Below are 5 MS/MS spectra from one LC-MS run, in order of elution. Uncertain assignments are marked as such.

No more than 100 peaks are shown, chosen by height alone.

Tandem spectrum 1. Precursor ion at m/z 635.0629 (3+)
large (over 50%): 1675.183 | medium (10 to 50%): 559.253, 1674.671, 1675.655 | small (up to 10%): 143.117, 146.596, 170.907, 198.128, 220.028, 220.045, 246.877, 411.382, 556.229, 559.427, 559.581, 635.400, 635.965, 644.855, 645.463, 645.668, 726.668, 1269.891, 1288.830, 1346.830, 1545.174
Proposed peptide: unknown

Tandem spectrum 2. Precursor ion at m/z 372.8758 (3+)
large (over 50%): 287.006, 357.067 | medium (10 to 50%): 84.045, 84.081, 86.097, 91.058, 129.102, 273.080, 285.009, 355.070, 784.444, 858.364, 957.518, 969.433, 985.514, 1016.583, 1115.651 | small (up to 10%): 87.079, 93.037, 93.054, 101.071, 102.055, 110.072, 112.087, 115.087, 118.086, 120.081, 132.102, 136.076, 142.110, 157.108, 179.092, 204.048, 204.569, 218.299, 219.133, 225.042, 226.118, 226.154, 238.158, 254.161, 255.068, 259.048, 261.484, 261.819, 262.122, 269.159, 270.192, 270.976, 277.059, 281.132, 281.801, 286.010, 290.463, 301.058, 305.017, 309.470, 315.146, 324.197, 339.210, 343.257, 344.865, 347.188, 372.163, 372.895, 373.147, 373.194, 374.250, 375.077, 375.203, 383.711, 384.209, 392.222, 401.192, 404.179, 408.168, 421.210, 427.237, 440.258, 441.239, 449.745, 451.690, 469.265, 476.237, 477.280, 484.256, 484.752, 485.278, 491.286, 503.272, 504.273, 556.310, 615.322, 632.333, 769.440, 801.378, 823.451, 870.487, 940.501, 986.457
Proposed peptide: RLSQQRESL (fairly confident)
Elemental formula: C45H81N17O16
Intensity explained: 18%
Fragment ions: 84.045 [imm E-H2O], 86.097 [imm L/I], 101.071 [imm Q], 102.055 [imm E], 112.087 [imm R-NH3], 132.102 [y1], 219.133 [y2], 270.192 [b2], 339.210 [b3-H2O], 449.745 [b7^2+], 484.256 [b8-H2O^2+], 484.752 [b8-NH3^2+], 485.278 [b4], 504.273 [y4], 632.333 [y5], 769.440 [b6], 957.518 [a8], 985.514 [b8]

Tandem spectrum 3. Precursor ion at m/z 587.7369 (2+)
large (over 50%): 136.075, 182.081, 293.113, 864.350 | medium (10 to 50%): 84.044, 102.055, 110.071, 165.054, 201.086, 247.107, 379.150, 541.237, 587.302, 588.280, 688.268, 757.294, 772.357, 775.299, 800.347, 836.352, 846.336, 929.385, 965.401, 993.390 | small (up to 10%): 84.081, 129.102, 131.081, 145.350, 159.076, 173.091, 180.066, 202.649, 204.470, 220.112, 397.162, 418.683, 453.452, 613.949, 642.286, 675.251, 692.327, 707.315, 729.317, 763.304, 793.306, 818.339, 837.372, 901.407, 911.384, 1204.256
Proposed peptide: not identified

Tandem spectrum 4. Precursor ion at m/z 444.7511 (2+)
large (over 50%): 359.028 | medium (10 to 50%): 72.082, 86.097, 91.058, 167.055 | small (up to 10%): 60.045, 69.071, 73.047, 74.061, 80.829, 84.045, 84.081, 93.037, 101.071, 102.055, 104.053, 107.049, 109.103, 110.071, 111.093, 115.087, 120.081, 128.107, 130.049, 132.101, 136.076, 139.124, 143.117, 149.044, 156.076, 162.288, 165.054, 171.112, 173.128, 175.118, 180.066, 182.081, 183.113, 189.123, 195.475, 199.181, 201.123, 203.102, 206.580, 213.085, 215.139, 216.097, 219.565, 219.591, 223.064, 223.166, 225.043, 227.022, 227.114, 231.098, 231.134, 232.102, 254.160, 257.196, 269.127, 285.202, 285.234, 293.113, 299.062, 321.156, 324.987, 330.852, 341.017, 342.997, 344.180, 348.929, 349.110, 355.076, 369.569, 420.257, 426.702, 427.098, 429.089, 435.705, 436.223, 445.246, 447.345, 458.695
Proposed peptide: no peptide assigned

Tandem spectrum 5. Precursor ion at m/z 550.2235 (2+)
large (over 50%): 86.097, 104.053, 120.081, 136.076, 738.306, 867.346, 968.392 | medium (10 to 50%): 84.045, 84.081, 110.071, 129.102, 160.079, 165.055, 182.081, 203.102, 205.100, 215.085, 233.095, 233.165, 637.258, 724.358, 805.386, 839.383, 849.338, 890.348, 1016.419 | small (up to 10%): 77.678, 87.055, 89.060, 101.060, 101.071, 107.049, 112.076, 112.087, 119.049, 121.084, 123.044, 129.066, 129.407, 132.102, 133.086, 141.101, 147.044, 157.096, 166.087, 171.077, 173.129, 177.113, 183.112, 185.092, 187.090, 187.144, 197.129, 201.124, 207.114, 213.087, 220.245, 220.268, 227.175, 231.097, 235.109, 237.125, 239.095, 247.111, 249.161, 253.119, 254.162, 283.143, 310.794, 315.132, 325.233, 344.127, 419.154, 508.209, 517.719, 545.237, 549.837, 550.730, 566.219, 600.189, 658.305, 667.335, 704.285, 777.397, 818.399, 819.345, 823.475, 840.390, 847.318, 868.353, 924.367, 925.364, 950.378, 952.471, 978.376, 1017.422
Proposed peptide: MTEMPQESF (doubtful)
Fragment ions: 84.045 [imm E-H2O], 101.071 [imm Q], 104.053 [imm M], 120.081 [imm F], 121.084 [imm F iso1], 166.087 [y1], 203.102 [internal-TE-CO], 205.100 [a2], 213.087 [internal-TE-H2O], 215.085 [b2-H2O], 231.097 [internal-TE], 233.095 [b2], 235.109 [y2-H2O], 253.119 [y2], 344.127 [b3-H2O], 738.306 [y6], 847.318 [b7], 849.338 [y7-H2O], 867.346 [y7], 868.353 [y7 iso1], 950.378 [y8-H2O], 968.392 [y8]

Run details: The sample is from Homo sapiens. Recorded for this sample: extract: MHC class I immunoprecipitated peptides. The workflow contained no protease digestion step. The data come from orbitrap.